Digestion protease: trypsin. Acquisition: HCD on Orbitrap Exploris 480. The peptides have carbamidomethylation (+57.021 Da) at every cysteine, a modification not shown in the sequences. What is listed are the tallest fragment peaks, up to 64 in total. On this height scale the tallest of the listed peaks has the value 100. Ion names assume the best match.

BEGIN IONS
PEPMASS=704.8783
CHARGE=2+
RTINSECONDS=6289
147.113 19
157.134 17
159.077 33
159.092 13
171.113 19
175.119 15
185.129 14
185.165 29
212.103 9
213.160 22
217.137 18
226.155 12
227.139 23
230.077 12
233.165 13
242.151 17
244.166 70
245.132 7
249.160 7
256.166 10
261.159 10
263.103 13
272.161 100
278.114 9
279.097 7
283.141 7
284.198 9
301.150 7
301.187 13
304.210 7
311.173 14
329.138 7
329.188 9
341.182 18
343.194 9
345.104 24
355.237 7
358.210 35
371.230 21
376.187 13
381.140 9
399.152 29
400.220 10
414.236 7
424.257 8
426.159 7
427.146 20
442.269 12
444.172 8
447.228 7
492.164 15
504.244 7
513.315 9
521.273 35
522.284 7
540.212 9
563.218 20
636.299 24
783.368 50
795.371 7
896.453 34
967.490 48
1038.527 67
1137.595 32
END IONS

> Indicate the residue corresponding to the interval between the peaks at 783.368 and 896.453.
gap=113.085; residue=leucine or isoleucine (L/I); residue mass=113.084

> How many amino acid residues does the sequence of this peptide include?
13 amino acid residues.

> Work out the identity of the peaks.
147.113 [y1], 157.134 [AI-28 internal], 159.077 [b2], 171.113 [VA internal], 185.129 [AI internal], 185.165 [IV-28 internal], 212.103 [NP internal], 213.160 [IV internal], 226.155 [y2-18], 227.139 [y2-17], 233.165 [LF-28 internal], 242.151 [VAA internal], 244.166 [y2], 256.166 [AAL internal], 261.159 [LF internal], 263.103 [FD internal], 272.161 [b3], 278.114 [YN internal], 279.097 [DY internal], 284.198 [AIV internal], 341.182 [y3-17], 355.237 [AIVA internal], 358.210 [y3], 371.230 [b4], 376.187 [LFD internal], 424.257 [b5-18], 442.269 [b5], 447.228 [ALFD internal], 504.244 [y4-17], 521.273 [y4], 540.212 [FDYN internal], 636.299 [y5], 783.368 [y6], 896.453 [y7], 967.490 [y8], 1038.527 [y9], 1137.595 [y10]

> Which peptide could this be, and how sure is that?
SAIVAALFDYNPK
Match probability: 99%

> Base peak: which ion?
The peak at m/z 272.161 is the ion b3, which here means the first 3 residues (SAI), charge 1+.

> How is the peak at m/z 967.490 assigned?
m/z 967.490 corresponds to y8, i.e. the last 8 residues (ALFDYNPK), charge 1+.

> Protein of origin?
Eukaryotic translation initiation factor 3 subunit C (eIF3-S8, Q0ZB76), residues 351 to 363; number of other genes with the same peptide: 1.